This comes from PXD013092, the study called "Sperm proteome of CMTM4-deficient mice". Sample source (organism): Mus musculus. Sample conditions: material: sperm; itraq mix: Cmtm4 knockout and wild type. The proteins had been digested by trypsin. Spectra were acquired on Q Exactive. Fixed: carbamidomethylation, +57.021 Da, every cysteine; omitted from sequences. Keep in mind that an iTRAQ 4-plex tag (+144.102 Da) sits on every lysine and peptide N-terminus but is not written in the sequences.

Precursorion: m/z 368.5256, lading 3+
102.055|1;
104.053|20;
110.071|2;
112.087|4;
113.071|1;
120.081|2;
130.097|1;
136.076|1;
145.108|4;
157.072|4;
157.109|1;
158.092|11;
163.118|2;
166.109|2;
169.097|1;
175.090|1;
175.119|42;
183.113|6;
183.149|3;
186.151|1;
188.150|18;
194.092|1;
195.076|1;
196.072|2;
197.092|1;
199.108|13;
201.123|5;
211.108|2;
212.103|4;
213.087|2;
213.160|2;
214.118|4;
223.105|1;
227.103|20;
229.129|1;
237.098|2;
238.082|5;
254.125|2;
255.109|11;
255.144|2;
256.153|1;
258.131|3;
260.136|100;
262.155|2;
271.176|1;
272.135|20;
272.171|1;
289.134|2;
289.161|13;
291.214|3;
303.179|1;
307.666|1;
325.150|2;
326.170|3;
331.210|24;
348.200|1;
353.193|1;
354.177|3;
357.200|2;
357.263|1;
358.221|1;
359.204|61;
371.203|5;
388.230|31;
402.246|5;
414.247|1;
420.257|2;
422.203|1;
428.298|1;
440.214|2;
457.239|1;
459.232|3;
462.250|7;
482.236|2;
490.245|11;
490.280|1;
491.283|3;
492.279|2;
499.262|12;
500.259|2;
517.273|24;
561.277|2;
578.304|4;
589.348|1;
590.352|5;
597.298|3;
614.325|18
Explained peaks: y1 at 175.119; y2 at 289.161; y3 at 388.230; y4 at 517.273; y5 at 614.325; y5++ at 307.666; b1 at 260.136; b2 at 359.204; b3 at 490.245; y1-H2O at 157.109; y1-NH3 at 158.092; y2-NH3 at 272.135; y3-NH3 at 371.203; y4-H2O at 499.262; y5-NH3 at 597.298; a2 at 331.210; a3 at 462.250; PE-CO internal at 199.108; VN internal at 214.118; PE internal at 227.103; PEV internal at 326.170; PEVN internal at 440.214; imm(E) at 102.055; imm(M) at 104.053; imm(R-NH3) at 112.087; tag ion at 145.108
Assignment: DVMPEVNR
Chance of being right: 99%
Modifications: only the fixed ones
Formula: C43[13C]3H78N13[15N]O15S
Theoretical neutral mass: 1102.5563 Da
Mass error: -1.2 ppm
Explained intensity: 75%
Cleavages seen: 7 of 7
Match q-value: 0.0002
Measured neutral mass: 1102.555 Da
Stretches of unproven order: none